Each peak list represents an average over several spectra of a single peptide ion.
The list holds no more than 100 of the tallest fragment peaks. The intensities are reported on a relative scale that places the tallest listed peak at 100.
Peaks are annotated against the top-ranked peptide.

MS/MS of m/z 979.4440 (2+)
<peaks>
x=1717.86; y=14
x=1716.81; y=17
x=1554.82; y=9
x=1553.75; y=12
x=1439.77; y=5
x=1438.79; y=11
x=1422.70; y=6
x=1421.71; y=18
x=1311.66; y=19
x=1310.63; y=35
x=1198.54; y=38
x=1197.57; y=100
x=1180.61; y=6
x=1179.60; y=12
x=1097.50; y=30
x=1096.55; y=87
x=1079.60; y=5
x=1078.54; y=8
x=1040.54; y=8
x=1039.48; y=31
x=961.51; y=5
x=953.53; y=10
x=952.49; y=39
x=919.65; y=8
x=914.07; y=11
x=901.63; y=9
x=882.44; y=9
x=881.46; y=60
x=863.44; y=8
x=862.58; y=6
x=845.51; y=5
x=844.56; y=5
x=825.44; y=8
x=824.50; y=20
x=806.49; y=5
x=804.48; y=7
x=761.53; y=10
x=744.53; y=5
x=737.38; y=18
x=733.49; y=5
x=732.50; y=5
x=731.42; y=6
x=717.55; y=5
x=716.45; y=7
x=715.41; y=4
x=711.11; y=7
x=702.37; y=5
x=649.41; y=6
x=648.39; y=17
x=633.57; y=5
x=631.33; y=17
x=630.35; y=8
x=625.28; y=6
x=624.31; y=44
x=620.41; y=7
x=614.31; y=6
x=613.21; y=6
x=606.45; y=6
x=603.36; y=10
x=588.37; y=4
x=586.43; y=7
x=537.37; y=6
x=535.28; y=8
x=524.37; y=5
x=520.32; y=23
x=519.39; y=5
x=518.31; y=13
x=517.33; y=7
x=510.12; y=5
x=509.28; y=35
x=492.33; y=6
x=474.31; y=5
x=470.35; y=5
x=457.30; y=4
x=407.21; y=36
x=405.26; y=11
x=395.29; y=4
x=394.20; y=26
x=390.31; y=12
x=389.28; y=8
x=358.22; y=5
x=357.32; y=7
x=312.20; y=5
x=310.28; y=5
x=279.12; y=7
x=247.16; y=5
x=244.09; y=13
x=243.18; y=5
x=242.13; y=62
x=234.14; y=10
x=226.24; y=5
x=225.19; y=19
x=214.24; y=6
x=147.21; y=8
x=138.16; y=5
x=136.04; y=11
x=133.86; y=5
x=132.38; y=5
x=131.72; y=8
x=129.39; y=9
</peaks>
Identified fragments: 1197.57 = y12, 1096.55 = y11, 242.13 = b2, 881.46 = y8, 624.31 = y5, 952.49 = y9, 1198.54 = y12 isotope, 509.28 = y4, 1310.63 = y13, 1039.48 = y10, 1097.50 = y11 isotope, 394.20 = y3, 520.32 = b4, 824.50 = y7, 225.19 = b2-NH3, 1311.66 = y13 isotope, 1421.71 = y14-NH3 or a14, 737.38 = y6, 631.33 = b5-NH3, 648.39 = b5, 1716.81 = y16, 1717.86 = y16 isotope, 1553.75 = y15, 1179.60 = y12-H2O, 1438.79 = y14, 914.07 = y17-H2O++, 405.26 = b3, 136.04 = Imm-Y, 761.53 = b6, 953.53 = y9 isotope, 234.14 = y2, 882.44 = y8 isotope, 901.63 = b8-H2O, 1554.82 = y15 isotope, 1040.54 = y10 isotope, 630.35 = b5-H2O, 1078.54 = y11-H2O, 863.44 = y8-H2O, 919.65 = b8, 147.21 = y1, 825.44 = y7 isotope, 620.41 = a5, 862.58 = b7, 625.28 = y5 isotope, 214.24 = a2, 649.41 = b5 isotope, 844.56 = b7-H2O, 744.53 = b6-NH3, 806.49 = y7-H2O, 1439.77 = y14 isotope, 510.12 = y4 isotope, 1079.60 = y11-H2O isotope, 395.29 = y3 isotope
Leading candidate: IQYDQLTGSAGSIDDC(+57.02)SK [99%]
PTMs: carbamidomethylation on C16
Molecular formula: C80H128N22O33S
Calculated monoisotopic mass: 1956.8735 Da
Share of listed intensity explained: 76%
Order not shown by the fragments: I1-Q2

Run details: Species: Zea mays. MS/MS fragmentation: HCD. Fragment tolerance: 0.5 m/z.